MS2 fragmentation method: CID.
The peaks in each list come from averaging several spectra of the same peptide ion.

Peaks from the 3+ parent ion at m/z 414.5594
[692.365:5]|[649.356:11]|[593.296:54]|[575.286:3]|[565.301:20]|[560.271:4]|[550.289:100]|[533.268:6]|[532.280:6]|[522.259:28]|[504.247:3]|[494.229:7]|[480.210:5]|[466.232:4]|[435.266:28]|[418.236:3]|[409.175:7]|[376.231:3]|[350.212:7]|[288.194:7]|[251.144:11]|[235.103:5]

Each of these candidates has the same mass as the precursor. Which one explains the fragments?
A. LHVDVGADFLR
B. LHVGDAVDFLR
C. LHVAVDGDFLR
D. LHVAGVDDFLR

B
Looking at matched b and y ions, we get 6 for A, 9 for B, 6 for C and 6 for D.

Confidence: confident, 99%
Explained peaks: 550.289 y4, 593.296 b6, 522.259 b5, 435.266 y3, 565.301 a6, 251.144 b2, 649.356 y5, 288.194 y2, 409.175 int HVGD, 350.212 b3, 532.280 y4-H2O, 533.268 y4-NH3, 692.365 b7, 418.236 y3-NH3, 504.247 b5-H2O, 575.286 b6-H2O